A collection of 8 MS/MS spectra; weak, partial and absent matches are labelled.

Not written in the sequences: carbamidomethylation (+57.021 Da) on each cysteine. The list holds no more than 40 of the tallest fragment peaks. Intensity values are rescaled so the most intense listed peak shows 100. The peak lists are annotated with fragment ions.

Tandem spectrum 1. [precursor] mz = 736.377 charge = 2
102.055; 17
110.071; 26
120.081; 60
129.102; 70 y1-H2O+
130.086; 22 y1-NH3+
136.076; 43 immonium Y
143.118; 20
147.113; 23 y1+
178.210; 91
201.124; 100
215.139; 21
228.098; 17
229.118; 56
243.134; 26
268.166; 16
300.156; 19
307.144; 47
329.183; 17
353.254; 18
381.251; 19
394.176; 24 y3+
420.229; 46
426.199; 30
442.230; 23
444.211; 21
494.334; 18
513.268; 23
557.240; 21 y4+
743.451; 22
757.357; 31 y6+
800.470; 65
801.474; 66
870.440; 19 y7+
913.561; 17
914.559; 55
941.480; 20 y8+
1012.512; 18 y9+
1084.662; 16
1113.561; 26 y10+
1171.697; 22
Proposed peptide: [Acetyl]-TTLTAAISIYCSK selected as M+1
Confidence: 90%
Intensity explained: 24%
Backbone bonds with an ion: 8 of 12
Neutral mass: 1470.739 Da (M+1 peak)
Order taken from the database: T1-L3, S8-I9, C11-S12

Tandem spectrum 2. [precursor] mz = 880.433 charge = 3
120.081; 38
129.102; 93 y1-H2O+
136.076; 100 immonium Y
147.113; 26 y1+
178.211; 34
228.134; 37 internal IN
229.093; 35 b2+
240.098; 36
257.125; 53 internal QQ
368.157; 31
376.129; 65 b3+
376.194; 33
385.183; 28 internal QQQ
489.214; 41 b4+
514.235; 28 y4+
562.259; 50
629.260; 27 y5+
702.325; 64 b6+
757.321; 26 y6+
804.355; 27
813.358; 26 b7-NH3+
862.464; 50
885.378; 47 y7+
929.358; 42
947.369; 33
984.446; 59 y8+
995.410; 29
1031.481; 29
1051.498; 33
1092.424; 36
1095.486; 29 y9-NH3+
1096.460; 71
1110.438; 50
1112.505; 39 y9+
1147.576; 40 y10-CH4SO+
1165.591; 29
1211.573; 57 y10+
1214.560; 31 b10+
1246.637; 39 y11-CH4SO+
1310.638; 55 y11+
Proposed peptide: NNM[Oxidation]INVQQQQIVVQVQQDM[Oxidation]YGK selected as M+2
Confidence: 99%
Intensity explained: 62%
Backbone bonds with an ion: 14 of 21
Neutral mass: 2638.277 Da (M+2 peak)
Order taken from the database: N5-V6, M19-G21

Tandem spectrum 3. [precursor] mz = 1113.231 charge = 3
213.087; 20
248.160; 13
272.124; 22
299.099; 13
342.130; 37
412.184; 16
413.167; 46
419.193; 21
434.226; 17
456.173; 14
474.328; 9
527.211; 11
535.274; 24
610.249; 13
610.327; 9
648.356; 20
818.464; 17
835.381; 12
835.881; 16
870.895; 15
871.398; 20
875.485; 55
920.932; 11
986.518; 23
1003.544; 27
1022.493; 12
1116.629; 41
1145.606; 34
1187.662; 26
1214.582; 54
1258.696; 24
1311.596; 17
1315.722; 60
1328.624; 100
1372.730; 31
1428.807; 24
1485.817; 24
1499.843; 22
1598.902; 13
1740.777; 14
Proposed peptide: unassigned
Neutral mass: 3336.671 Da

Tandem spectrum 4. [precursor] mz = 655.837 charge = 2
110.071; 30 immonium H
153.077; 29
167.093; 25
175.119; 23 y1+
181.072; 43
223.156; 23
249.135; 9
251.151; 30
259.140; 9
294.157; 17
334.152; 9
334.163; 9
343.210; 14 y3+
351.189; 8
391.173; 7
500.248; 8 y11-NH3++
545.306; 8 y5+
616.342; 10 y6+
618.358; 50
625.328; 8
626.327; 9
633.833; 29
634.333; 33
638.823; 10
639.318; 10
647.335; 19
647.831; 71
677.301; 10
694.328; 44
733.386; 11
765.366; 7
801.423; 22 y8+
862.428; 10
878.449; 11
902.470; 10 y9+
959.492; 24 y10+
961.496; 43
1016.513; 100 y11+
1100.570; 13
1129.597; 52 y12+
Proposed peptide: [Acetyl]-HLGGTGQATTPAR selected as M+2
Confidence: 90%
Intensity explained: 33%
Backbone bonds with an ion: 9 of 12
Neutral mass: 1309.659 Da (M+2 peak)
Order taken from the database: G6-Q7, P11-A12

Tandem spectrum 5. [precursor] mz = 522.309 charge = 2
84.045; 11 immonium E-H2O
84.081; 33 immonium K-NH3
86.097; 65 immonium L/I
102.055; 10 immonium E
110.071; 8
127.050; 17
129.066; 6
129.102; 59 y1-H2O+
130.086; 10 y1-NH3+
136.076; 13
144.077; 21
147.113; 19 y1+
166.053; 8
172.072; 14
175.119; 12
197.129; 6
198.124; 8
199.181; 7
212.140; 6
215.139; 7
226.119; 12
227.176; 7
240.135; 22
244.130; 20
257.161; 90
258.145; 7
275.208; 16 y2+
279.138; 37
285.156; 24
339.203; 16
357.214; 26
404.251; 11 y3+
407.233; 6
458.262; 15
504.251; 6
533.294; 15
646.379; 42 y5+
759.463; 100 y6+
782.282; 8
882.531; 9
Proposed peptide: [Acetyl]-ELLEIEKK
Confidence: 90%
Intensity explained: 45%
Backbone bonds with an ion: 5 of 7
Neutral mass: 1042.603 Da
Order taken from the database: E1-L2, E4-I5

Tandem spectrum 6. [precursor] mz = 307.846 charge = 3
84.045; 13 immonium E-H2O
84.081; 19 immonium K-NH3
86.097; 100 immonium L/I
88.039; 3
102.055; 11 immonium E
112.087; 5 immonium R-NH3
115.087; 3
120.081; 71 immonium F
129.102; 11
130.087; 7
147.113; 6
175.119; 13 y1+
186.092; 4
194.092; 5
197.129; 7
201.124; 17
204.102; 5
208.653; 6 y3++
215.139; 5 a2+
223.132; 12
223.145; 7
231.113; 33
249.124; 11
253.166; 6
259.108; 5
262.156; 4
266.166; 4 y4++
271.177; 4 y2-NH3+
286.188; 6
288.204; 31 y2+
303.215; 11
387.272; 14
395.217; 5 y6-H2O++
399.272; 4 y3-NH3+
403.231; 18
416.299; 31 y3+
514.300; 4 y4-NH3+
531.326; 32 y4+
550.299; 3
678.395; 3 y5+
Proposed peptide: IEFN[Deamidated]KLR selected as M+1
Confidence: 99%
Intensity explained: 65%
Backbone bonds with an ion: 5 of 6
Neutral mass: 920.516 Da (M+1 peak)
Order taken from the database: I1-E2

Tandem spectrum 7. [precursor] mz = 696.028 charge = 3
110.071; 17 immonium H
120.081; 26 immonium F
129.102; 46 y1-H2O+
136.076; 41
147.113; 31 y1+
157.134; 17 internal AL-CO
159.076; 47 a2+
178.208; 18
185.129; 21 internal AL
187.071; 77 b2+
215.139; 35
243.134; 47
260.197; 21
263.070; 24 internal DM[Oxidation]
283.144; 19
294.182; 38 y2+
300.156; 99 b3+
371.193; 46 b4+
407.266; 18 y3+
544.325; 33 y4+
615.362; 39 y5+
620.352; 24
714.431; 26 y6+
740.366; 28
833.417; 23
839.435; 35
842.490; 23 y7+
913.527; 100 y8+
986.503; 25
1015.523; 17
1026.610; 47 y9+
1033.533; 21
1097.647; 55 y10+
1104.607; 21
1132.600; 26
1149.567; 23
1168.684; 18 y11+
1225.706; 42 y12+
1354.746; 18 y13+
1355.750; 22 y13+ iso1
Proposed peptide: DALAVDM[Oxidation]EGAAIAQVAHIFK
Confidence: 99%
Intensity explained: 69%
Backbone bonds with an ion: 16 of 19
Neutral mass: 2085.062 Da
Order taken from the database: D1-A2, V5-M7

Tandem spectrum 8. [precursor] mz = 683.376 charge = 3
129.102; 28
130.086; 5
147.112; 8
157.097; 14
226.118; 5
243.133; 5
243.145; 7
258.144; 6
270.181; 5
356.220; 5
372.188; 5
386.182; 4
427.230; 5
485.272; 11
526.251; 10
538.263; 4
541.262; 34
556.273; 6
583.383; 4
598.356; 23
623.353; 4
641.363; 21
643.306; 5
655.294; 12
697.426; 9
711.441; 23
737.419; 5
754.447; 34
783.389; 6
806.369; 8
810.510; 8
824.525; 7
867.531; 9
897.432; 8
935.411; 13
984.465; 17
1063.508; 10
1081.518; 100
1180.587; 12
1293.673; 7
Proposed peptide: no peptide assigned
Neutral mass: 2047.106 Da

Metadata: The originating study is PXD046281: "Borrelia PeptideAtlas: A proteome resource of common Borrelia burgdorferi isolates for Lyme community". Sample: Borreliella burgdorferi. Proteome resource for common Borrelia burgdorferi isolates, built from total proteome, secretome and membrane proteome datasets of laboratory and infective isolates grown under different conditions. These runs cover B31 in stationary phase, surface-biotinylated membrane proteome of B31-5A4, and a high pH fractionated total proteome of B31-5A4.